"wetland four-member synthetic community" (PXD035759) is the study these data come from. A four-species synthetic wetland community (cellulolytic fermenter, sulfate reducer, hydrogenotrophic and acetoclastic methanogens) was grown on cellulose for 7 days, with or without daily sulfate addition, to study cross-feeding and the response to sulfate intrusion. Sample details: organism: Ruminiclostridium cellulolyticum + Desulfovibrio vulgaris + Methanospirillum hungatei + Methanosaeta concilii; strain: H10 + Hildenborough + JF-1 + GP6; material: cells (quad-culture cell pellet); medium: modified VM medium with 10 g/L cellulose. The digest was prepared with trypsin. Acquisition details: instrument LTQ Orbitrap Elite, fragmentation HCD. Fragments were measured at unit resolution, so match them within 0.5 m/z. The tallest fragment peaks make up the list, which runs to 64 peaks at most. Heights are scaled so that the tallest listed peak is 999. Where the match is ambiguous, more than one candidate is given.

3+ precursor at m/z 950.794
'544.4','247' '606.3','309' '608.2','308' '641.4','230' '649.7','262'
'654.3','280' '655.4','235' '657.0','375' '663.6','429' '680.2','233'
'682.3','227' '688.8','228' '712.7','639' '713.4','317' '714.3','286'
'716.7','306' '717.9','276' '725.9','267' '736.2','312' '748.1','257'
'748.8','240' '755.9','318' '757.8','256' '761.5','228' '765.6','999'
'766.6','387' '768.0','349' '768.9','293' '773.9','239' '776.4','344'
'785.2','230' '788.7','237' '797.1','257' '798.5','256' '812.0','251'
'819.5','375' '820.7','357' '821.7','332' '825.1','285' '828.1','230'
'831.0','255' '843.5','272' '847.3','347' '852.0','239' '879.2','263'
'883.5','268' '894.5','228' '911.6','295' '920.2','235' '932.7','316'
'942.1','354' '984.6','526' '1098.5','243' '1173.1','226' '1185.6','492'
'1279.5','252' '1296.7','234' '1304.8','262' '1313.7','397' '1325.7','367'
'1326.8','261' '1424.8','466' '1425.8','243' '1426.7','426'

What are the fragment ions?
608.2 [y5], 736.2 [y6], 883.5 [y7], 1098.5 [y9], 1185.6 [y10], 1313.7 [y11], 1426.7 [y12], 920.2 [y17(2+)], 1304.8 [y23(2+)], 606.3 [b11(2+)], 1325.7 [b12], 663.6 [b12(2+)], 1424.8 [b13], 712.7 [b13(2+)], 1279.5 [b23(2+)], 654.3 [b12-18(2+)], 984.6 [y8 or b18(2+)], 1326.8 [b12 M+1], 1425.8 [b13 M+1]

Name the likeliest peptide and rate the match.
EIYTAYRDAGANVIQSNTFQSNLM(ox)K - 99%

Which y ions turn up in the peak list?
y5, y6, y7, y9, y10, y11, y12, y17 and y23.

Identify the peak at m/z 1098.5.
What appears at m/z 1098.5 is y9, namely the last 9 residues (NTFQSNLMK), charge 1+.

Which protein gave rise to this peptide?
Homocysteine S-methyltransferase (Ccel_1861, B8I366, Ruminiclostridium cellulolyticum), residues 46 to 70.